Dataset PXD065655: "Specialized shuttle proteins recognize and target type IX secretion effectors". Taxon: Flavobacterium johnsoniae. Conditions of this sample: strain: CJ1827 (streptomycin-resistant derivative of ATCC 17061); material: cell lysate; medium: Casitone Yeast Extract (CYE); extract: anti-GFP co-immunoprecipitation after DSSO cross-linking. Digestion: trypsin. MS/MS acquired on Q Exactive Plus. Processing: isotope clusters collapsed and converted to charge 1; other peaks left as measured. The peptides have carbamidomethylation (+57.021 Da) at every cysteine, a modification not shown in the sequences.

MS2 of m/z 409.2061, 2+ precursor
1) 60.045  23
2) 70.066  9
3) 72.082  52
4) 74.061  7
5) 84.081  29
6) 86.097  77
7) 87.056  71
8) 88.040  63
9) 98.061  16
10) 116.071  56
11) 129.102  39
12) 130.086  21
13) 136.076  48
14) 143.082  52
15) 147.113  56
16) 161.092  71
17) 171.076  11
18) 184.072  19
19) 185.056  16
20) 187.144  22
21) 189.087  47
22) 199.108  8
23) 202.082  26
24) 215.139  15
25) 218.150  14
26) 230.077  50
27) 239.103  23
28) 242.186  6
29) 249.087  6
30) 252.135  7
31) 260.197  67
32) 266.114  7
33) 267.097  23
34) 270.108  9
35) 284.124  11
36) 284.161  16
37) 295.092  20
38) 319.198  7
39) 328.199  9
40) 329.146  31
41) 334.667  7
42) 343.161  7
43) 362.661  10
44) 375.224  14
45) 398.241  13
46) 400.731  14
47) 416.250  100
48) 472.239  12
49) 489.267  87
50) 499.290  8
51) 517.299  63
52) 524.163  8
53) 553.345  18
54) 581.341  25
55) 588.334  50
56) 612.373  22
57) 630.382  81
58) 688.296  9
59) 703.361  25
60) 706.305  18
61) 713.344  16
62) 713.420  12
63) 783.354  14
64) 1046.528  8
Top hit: NDVNDLK
Confidence: 0.99
Formula: C33H56N10O14
Calculated monoisotopic mass: 816.3977 Da
Order not shown by the fragments: none
Fragment matches: y1 at 147.113; y2 at 260.197; y3 at 375.224; y4 at 489.267; y5 at 588.334; y6 at 703.361; b2 at 230.077; b3 at 329.146; y1-H2O at 129.102; y1-NH3 at 130.086; y2-H2O at 242.186; y4-NH3 at 472.239; a1 at 87.056; a2 at 202.082; int(NDL) at 343.161; immonium V at 72.082; immonium K-NH3 at 84.081; immonium L/I at 86.097; immonium D at 88.040